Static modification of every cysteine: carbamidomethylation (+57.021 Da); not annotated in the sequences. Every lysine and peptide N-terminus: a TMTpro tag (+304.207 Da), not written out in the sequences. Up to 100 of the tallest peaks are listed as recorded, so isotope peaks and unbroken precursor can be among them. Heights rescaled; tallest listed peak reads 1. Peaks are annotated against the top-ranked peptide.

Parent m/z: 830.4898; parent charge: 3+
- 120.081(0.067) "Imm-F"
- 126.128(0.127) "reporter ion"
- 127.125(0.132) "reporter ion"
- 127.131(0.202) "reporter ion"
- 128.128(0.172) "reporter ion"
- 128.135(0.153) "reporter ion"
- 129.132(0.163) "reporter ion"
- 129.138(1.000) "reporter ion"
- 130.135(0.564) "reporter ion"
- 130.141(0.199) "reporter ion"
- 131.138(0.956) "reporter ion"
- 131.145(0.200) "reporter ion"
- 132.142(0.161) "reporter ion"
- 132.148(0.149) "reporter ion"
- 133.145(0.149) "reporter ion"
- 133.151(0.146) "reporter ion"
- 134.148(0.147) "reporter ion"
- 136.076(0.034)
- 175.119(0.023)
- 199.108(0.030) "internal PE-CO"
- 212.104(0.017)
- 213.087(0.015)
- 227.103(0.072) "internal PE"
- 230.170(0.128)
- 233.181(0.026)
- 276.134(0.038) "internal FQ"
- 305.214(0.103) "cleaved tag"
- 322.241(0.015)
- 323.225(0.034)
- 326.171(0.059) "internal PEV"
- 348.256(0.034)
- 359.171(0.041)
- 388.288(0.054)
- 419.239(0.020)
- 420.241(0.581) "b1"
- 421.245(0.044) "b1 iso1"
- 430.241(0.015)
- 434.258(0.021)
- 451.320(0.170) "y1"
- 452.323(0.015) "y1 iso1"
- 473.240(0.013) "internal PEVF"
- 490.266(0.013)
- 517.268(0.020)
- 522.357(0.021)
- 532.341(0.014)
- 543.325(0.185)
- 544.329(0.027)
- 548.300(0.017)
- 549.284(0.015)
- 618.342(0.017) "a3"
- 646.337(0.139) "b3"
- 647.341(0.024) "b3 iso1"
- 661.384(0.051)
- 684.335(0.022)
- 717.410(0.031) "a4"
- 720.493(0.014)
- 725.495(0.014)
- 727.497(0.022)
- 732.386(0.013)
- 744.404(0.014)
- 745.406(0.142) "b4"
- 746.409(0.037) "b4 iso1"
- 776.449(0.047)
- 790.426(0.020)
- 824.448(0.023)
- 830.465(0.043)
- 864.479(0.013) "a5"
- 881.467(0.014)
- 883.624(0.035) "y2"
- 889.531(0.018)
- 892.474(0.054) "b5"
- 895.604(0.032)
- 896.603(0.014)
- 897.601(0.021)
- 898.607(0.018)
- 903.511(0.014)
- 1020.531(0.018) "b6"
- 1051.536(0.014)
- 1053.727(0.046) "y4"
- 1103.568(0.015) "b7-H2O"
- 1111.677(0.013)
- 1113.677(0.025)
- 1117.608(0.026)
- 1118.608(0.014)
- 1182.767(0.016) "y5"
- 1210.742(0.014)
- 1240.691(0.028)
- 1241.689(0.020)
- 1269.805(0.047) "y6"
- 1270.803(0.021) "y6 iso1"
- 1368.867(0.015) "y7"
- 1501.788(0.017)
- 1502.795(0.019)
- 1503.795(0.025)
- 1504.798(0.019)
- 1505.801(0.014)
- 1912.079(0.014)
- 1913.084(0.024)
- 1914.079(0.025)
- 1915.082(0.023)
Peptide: DPEVFQTVSEGLKK (high, 99%)
Mods: only the fixed ones; Monoisotopic mass: 2488.4359 Da; Precursor error: +4.7 ppm; Intensity explained: 81%; Bonds covered: 11 of 13; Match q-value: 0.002; Observed mass: 2488.448 Da; Order not fixed by the main ion series: P2-E3, G11-L12

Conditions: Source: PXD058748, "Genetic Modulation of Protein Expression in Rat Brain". The material is from Rattus norvegicus. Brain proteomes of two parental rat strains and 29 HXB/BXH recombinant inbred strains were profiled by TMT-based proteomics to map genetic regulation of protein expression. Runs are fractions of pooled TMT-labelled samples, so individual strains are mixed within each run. Proteolysis was carried out with trypsin. Run on Orbitrap Fusion, fragmented with HCD.